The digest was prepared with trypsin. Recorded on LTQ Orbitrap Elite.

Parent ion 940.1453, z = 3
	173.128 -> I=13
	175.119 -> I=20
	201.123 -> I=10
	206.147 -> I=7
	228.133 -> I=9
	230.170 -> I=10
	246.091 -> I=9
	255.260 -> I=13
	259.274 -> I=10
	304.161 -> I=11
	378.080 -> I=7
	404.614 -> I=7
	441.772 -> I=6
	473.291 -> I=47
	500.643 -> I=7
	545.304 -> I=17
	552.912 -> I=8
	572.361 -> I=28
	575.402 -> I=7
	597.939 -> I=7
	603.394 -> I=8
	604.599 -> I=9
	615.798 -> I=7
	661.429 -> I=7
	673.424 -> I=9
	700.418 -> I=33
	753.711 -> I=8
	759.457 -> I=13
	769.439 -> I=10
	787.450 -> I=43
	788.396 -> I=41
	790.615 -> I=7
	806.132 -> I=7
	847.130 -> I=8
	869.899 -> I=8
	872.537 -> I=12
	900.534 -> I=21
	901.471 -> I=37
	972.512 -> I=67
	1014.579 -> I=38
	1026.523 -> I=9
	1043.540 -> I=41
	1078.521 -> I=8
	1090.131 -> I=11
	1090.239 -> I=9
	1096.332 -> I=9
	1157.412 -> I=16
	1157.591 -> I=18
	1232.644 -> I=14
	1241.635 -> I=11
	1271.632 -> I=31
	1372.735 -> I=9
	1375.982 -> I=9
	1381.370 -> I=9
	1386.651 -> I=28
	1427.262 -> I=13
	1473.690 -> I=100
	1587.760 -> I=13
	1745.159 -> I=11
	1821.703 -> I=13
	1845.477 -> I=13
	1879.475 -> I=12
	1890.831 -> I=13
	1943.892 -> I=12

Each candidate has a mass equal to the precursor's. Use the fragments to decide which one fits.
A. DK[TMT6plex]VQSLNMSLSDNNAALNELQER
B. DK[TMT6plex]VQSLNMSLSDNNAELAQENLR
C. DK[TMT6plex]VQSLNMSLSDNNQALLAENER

Choice A (DK[TMT6plex]VQSLNMSLSDNNAALNELQER). The matched b and y ions number 18 for A, 14 for B and 14 for C.

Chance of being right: 99%
Fragment annotation: 175.119 y1, 304.161 y2, 545.304 y4, 788.396 y6, 901.471 y7, 972.512 y8, 1043.540 y9, 1157.591 y10, 1271.632 y11, 1386.651 y12, 1473.690 y13, 473.291 b2, 572.361 b3, 700.418 b4, 787.450 b5, 900.534 b6, 1014.579 b7, 1232.644 b9, 1026.523 y9-NH3, 769.439 b5-H2O, 759.457 a5, 872.537 a6, 173.128 internal-SL-CO, 201.123 internal-SL, 228.133 internal-VQ, 246.091 internal-NM, 230.170 cleaved tag